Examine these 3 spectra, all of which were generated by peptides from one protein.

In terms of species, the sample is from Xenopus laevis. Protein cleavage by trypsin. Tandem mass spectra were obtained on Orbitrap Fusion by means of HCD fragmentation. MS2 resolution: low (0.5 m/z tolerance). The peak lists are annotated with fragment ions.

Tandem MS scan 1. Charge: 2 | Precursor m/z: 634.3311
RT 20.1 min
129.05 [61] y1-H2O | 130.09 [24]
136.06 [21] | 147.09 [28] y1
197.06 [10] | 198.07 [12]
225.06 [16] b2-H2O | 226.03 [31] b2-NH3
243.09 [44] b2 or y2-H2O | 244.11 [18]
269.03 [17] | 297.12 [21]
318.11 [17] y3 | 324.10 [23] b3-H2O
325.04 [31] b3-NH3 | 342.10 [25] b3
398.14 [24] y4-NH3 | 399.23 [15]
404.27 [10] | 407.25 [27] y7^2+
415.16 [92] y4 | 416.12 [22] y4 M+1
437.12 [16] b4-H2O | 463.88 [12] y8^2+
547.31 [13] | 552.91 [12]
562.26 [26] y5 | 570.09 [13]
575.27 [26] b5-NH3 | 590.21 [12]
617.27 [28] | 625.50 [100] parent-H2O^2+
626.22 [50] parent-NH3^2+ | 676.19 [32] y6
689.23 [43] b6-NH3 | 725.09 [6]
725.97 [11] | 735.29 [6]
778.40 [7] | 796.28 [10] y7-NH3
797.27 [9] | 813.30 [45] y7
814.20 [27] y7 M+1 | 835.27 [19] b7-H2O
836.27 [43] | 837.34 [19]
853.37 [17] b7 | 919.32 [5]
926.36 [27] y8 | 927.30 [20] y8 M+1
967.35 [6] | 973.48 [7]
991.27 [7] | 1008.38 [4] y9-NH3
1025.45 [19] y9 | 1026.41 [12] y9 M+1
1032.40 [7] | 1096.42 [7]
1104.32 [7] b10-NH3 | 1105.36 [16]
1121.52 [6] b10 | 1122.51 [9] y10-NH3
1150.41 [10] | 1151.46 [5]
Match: QNVLHNFPGNK (confidence 0.99)

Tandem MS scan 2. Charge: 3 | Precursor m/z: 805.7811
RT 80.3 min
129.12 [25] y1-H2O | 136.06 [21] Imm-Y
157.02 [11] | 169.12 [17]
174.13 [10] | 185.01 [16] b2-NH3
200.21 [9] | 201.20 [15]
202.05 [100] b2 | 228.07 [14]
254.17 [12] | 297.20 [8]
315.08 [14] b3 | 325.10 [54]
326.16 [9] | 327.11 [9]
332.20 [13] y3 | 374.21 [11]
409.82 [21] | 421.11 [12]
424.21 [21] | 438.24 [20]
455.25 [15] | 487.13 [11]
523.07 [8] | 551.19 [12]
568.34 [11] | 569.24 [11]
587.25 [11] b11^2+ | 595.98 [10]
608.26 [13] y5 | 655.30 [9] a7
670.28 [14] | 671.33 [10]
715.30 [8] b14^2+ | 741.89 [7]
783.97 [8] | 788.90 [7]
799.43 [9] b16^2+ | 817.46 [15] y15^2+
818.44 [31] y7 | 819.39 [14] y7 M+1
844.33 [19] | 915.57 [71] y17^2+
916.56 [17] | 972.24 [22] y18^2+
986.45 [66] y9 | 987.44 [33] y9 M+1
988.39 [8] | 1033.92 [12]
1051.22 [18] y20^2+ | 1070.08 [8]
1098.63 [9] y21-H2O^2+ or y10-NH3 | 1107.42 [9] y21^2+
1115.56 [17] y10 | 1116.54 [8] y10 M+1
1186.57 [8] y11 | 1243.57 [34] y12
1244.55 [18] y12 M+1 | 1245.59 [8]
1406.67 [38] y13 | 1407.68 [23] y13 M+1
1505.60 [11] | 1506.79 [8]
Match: SNLGTIPVQVYGAEPAPIYIKGK (confidence 0.99)

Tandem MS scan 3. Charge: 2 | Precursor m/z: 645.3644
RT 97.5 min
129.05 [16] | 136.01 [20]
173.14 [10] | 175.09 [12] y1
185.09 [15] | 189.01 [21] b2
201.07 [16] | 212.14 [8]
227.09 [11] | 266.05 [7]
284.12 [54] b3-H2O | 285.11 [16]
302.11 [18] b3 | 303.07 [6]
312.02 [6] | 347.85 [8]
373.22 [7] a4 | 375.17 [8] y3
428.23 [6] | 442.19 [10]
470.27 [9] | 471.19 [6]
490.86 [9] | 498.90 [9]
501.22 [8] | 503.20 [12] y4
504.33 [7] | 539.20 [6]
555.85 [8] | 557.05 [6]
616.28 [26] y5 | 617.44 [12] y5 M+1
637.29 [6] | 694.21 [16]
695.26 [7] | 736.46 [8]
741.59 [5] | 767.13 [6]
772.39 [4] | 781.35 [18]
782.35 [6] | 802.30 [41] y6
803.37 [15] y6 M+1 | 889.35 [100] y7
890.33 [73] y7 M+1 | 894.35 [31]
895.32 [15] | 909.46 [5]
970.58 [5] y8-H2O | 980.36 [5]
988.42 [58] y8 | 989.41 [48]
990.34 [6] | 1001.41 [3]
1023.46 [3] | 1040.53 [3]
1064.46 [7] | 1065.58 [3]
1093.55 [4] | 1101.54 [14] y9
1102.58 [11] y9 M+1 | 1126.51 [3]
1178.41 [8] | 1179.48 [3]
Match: TSIVSWLQSIR (confidence 0.99)

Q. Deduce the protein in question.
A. TRPM8 channel-associated factor homolog (LOC108711268, A0A1L8GZZ1).

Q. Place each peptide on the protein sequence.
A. QNVLHNFPGNK (162-172), SNLGTIPVQVYGAEPAPIYIKGK (606-628), TSIVSWLQSIR (629-639).

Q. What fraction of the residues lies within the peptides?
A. The coverage comes to 45 of 904 residues, or 5%.